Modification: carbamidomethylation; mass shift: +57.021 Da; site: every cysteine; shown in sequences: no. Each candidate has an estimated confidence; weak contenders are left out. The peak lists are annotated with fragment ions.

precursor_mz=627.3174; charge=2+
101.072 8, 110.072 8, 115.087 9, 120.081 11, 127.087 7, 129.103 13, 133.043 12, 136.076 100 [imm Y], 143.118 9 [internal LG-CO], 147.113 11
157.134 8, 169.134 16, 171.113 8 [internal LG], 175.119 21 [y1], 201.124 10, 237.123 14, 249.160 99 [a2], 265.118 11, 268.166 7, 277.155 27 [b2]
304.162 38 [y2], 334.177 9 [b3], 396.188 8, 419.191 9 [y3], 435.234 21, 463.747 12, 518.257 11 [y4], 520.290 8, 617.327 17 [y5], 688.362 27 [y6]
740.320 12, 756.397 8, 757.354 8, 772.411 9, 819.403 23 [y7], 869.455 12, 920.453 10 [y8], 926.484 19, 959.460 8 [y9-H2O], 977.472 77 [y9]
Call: YLGTMAVVDER
P(correct): 0.99
Not ruled out: nothing close
PTMs: none; Formula: C54H88N14O18S; Calculated mass: 1252.6122 Da; Precursor mass error: +6.4 ppm; Intensity explained: 65%; Bonds covered: 9 of 10; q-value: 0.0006; Measured neutral mass: 1252.620 Da

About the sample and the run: For digestion, trypsin was used. MS2 spectra: HCD, acquired on Q Exactive.